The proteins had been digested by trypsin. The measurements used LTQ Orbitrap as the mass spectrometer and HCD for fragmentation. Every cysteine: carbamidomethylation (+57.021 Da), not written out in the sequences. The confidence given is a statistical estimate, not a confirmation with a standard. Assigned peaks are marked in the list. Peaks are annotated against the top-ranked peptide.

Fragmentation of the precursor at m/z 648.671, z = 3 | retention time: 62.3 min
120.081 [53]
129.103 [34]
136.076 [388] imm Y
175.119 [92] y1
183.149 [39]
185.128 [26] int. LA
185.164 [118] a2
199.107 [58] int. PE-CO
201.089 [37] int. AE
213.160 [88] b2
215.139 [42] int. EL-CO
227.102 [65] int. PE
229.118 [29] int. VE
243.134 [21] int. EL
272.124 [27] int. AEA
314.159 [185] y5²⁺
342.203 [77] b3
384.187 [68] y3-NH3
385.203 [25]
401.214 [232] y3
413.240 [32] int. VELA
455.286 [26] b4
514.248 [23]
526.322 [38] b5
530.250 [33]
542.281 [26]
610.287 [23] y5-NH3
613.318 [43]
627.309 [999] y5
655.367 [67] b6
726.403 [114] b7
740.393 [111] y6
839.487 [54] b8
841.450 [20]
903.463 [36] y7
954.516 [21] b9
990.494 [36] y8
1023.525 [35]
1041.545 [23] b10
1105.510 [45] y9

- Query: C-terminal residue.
  Arginine, symbol R.

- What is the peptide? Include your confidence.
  {"IVELAEALDSYIPEPER": "99%"}

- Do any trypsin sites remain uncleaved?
  No missed cleavages.